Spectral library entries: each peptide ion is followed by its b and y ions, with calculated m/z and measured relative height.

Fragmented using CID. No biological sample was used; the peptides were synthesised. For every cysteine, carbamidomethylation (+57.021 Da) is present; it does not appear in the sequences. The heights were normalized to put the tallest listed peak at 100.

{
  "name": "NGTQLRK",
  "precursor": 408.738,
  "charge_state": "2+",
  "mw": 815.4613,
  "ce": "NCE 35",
  "mz": [147.113,172.072,272.682,273.119,303.214,323.206,335.685,351.716,416.298,514.262,544.357,645.404,670.363,702.426],
  "intensity": [25,18,11,27,27,56,12,100,38,7,98,35,45,17],
  "assignment": ["y1","b2","y4²⁺","b3","y2","y5²⁺","b6²⁺","y6²⁺","y3","b5","y4","y5","b6","y6"]
}

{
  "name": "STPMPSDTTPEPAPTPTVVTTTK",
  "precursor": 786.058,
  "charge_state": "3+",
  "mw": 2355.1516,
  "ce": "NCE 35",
  "mz": [248.160,286.140,324.700,349.208,417.180,423.750,450.256,474.274,514.233,522.800,549.324,558.319,601.265,606.845,648.393,671.367,716.292,719.893,749.440,770.417,817.340,846.493,878.454,918.387,921.970,947.541,970.497,1015.440,1036.017,1044.594,1084.543,1115.631,1144.483,1212.683,1312.573,1341.726,1438.779,1510.673],
  "intensity": [1,1,1,1,28,16,2,1,28,93,3,2,2,100,18,1,4,54,1,30,8,36,4,16,2,5,86,1,1,95,52,4,36,11,41,1,1,2],
  "assignment": ["y2","b3","y6²⁺","y3","b4","y8²⁺","y4","y9²⁺","b5","y10²⁺","y5","y11²⁺","b6","y12²⁺","y6","y13²⁺","b7","y14²⁺","y7","y15²⁺","b8","y8","y17²⁺","b9","y18²⁺","y9","y19²⁺","b10","y20²⁺","y10","y21²⁺","y11","b11","y12","b13","y13","y14","b15"]
}

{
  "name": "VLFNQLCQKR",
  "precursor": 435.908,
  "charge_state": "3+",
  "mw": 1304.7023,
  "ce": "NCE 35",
  "mz": [175.119,213.160,216.140,296.155,303.214,352.697,360.228,416.727,431.272,473.748,474.271,547.282,566.303,591.303,602.330,603.824,704.387,715.414,946.489],
  "intensity": [1,14,1,1,1,1,1,2,1,9,9,100,1,1,1,21,1,1,1],
  "assignment": ["y1","b2","y3²⁺","y4²⁺","y2","y5²⁺","b3","y6²⁺","y3","y7²⁺","b4","y8²⁺","b9²⁺","y4","b5","y9²⁺","y5","b6","y7"]
}

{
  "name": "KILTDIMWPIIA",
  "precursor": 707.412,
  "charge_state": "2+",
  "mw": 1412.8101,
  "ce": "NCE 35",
  "mz": [203.139,242.186,316.223,342.718,355.270,408.238,413.276,456.318,501.278,549.804,571.345,599.355,606.346,662.888,684.429,730.396,815.470,843.480,958.507,1001.549,1059.554,1098.602,1172.638,1211.686,1285.722,1324.770],
  "intensity": [2,1,1,1,1,1,51,2,1,10,3,16,32,100,11,4,20,2,1,96,2,2,1,35,1,1],
  "assignment": ["y2","b2","y3","b6²⁺","b3","b7²⁺","y4","b4","b8²⁺","b9²⁺","b5","y5","b10²⁺","b11²⁺","b6","y6","b7","y7","y8","b8","y9","b9","y10","b10","y11","b11"]
}

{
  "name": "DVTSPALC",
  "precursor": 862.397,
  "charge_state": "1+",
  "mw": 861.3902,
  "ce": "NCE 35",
  "mz": [292.133,316.150,363.170,403.182,460.222,500.235,547.254,571.272,648.302,684.356,747.371],
  "intensity": [7,1,1,1,91,1,27,11,40,100,1],
  "assignment": ["y2","b3","y3","b4","y4","b5","y5","b6","y6","b7","y7"]
}